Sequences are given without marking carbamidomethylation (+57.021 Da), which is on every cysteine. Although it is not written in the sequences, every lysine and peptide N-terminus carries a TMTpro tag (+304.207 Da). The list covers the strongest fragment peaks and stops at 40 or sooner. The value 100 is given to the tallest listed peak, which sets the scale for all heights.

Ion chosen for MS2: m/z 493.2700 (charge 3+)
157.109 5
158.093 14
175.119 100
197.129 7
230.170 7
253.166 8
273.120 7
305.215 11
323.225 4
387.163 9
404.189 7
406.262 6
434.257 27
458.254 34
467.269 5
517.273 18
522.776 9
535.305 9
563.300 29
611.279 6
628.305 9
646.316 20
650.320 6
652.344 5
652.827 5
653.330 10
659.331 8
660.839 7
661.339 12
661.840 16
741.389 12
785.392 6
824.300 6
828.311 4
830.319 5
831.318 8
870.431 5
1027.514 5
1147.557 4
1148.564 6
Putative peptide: EELRELNDR - firm, 99%
Modified residues: only the fixed ones
Chemical formula: C55[13C]7H105N17[15N]2O22
Mass error: +1.7 ppm
Share of listed intensity explained: 69%
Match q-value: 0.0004
Precursor neutral mass: 1476.788 Da
Matched peaks: 157.109 y1-H2O; 158.093 y1-NH3; 175.119 y1; 273.120 y2-NH3; 305.215 tag ion; 387.163 y3-NH3; 404.189 y3; 406.262 a1; 434.257 b1; 458.254 y7(2+); 517.273 y4; 522.776 y8(2+); 535.305 a2; 563.300 b2; 628.305 y5-H2O; 646.316 y5; 652.344 b8(2+); 785.392 y6-NH3; 1027.514 y8-NH3

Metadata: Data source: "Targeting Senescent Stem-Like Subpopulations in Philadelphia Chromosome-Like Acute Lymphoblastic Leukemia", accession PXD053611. organism=Mus musculus. The sample: run type: fraction series; material: leukemia cells from xenograft; health: CRLF2-rearranged Ph-like B-cell acute lymphoblastic leukemia; treatment: ruxolitinib in vivo; extract: TiO2 phosphopeptide enrichment; mixed channels: ruxolitinib 0, 3, 7, 28, 56 days in two xenograft models; fraction: 11. Protease for the digest: trypsin. Fragment spectra were generated by HCD and measured on Q Exactive HF.